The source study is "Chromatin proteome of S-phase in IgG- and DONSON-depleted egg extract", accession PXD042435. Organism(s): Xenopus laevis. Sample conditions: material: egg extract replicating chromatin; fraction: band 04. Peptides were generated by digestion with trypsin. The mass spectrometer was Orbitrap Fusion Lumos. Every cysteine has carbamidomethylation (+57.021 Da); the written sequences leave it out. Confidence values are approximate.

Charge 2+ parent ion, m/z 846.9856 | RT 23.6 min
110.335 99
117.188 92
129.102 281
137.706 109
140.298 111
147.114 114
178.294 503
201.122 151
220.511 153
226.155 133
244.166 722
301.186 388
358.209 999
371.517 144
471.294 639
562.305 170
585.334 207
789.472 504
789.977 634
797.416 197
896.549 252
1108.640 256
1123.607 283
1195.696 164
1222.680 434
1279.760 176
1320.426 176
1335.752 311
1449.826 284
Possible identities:
* DLSLRPDVNLVIGGPK - confident, 99%
PTMs: none; Chemical formula: C75H129N21O23; Calculated mass: 1691.9570 Da; Bonds covered: 9 of 15; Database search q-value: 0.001; Observed mass: 1691.957 Da; Residues whose order the peaks leave open: L2-R5, P6-D7, V8-L10
Interpreted peaks: y4 at 358.209 | y2 at 244.166 | y5 at 471.294 | y15^2 iso1 at 789.977 | y15^2 at 789.472 | b11 at 1222.680 | y3 at 301.186 | b12 at 1335.752 | b14 at 1449.826 | b10 at 1123.607 | y1-H2O at 129.102 | y11 at 1108.640 | y9 at 896.549 | b5 at 585.334 | b7 at 797.416 | b10^2 at 562.305 | a2 at 201.122 | y2-H2O at 226.155 | y1 at 147.114